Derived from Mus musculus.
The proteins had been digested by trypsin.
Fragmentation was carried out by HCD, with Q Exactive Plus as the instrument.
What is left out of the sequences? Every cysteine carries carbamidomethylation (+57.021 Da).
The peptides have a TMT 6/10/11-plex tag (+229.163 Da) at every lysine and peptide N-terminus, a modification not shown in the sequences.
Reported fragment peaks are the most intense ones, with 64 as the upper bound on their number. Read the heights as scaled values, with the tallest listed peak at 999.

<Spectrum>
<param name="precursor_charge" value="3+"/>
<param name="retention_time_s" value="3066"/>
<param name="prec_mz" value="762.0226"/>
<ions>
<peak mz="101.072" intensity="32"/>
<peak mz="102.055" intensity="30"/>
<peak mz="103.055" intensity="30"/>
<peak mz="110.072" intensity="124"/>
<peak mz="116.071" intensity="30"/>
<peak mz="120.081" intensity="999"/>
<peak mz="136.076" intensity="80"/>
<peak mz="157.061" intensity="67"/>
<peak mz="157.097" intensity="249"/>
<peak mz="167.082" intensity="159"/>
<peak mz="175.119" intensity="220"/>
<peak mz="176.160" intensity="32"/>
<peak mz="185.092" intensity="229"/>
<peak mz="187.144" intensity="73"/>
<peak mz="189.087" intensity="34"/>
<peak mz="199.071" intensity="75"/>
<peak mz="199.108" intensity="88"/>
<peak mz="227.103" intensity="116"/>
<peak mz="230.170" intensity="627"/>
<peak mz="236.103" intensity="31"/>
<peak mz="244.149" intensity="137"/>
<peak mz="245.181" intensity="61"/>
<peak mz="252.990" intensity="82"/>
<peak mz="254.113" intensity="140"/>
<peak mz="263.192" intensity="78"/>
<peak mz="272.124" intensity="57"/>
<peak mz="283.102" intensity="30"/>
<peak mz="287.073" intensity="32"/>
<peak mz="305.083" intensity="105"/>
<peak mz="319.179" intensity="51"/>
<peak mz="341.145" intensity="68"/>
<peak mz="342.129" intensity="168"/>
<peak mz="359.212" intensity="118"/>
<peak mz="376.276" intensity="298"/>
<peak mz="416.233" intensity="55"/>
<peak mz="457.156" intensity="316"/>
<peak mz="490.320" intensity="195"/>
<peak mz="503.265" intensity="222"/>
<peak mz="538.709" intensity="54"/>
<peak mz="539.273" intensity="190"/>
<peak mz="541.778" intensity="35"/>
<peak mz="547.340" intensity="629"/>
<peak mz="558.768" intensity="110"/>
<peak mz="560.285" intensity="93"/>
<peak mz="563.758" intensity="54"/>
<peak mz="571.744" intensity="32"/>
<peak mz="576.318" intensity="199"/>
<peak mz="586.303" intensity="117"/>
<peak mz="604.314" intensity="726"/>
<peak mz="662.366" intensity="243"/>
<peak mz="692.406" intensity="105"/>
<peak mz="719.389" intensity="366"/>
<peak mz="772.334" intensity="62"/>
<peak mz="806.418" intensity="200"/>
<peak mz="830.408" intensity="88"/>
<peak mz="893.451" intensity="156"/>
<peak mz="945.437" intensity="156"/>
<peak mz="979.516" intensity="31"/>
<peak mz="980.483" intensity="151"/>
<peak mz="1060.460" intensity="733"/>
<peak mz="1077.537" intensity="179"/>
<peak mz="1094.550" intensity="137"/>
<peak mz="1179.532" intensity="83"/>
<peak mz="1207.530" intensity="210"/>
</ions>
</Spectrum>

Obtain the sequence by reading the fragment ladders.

At charge 3+, a precursor m/z of 762.0226 gives a neutral mass of 2283.046 Da.

We read the y series from the C-terminus, starting from water plus a proton (19.018):
y1 376.276: +357.258 = K(+229.16)
y2 490.320: +114.044 = N
y3 547.340: +57.020 = G
y4 662.366: +115.026 = a mass that would fit D
y5 719.389: +57.023 = G
y6 806.418: +87.029 = S
y7 893.451: +87.033 = S
y8 980.483: +87.032 = S
y9 1077.537: +97.054 = P
From the last y ion to the intact peptide (MH+): 1206.52 = a stretch of undetermined residues

b series read N-terminus first; origin at a proton (1.007):
b1 359.212: +358.205 = E with the terminal +229.16
b2 416.233: +57.021 = G
b3 503.265: +87.032 = S
b4 604.314: +101.049 = T
b6 830.408: +226.094 = a mass that would fit E + P
b7 945.437: +115.029 = D
b8 1060.460: +115.023 = D
b9 1207.530: +147.070 = F

These singly charged ions give only part of the sequence: EGST(226.094 Da)DDFPSSSG(115.026 Da)GNK.

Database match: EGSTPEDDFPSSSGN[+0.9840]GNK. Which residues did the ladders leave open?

PE accounts for the 226.094 gap (calc. 226.095).
N[+0.9840] accounts for the 115.026 gap (calc. 115.027).
The whole peptide comes to 2283.054 Da, against 2283.046 measured.

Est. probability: 99%
Peak identities: 102.055 = Imm-E, 120.081 = Imm-F, 157.097 = internal-PS-CO, 167.082 = internal-PS-H2O, 185.092 = internal-PS, 189.087 = internal-ST, 199.108 = internal-TP, 227.103 = internal-PE, 230.170 = intact tag, 254.113 = internal-PSS-H2O, 272.124 = internal-PSS, 342.129 = internal-PED, 359.212 = b1, 376.276 = y1, 416.233 = b2, 457.156 = internal-PEDD, 490.320 = y2, 503.265 = b3, 539.273 = y9²⁺, 547.340 = y3, 576.318 = a4, 586.303 = b4-H2O, 604.314 = b4, 662.366 = y4, 719.389 = y5, 806.418 = y6, 830.408 = b6, 893.451 = y7, 945.437 = b7, 980.483 = y8, 1060.460 = b8, 1077.537 = y9, 1179.532 = a9, 1207.530 = b9